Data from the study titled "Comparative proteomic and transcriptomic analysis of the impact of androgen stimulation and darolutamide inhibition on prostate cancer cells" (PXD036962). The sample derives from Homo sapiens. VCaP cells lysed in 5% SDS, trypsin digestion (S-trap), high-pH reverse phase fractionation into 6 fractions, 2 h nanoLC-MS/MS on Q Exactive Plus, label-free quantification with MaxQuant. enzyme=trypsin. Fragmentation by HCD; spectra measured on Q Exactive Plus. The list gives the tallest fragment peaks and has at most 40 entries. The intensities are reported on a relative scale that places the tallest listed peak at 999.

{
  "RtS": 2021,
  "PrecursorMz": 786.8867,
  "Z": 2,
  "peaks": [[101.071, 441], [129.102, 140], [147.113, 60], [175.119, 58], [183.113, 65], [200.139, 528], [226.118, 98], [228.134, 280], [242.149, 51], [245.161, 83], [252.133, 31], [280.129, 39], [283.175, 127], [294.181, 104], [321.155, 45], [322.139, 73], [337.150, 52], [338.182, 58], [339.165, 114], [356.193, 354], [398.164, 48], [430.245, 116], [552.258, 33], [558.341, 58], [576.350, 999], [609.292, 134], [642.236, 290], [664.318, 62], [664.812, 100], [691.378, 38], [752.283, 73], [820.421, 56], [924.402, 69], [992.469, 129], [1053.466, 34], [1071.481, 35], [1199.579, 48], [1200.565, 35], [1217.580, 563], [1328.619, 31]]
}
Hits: {"NLQPQGDEDPGKFK": 0.99}
Modified residues: none
Calculated mass: 1571.7580 Da
Explained intensity: 87%
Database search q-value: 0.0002
Source protein: TBC1 domain family member 9B (TBC1D9B, Q66K14)
Species: Homo sapiens
Neutral mass: 1571.759 Da
Residues whose order the peaks leave open: N1-L2, P4-Q5, G6-D7, P10-K12
Assigned peaks: {"101.071": "imm. Q", "129.102": "y1-H2O", "147.113": "y1", "200.139": "a2", "226.118": "QP internal", "228.134": "b2", "242.149": "LQ internal", "283.175": "PGK internal", "294.181": "y2", "338.182": "b3-H2O", "339.165": "b3-NH3", "356.193": "b3", "398.164": "PQGD internal", "430.245": "PGKF internal", "552.258": "y10-NH3^2", "576.350": "y5", "609.292": "y11^2", "642.236": "PQGDED internal", "664.318": "y12-H2O^2", "664.812": "y12-NH3^2", "691.378": "y6", "820.421": "y7", "992.469": "y9", "1199.579": "y11-H2O", "1217.580": "y11", "1328.619": "y12-NH3"}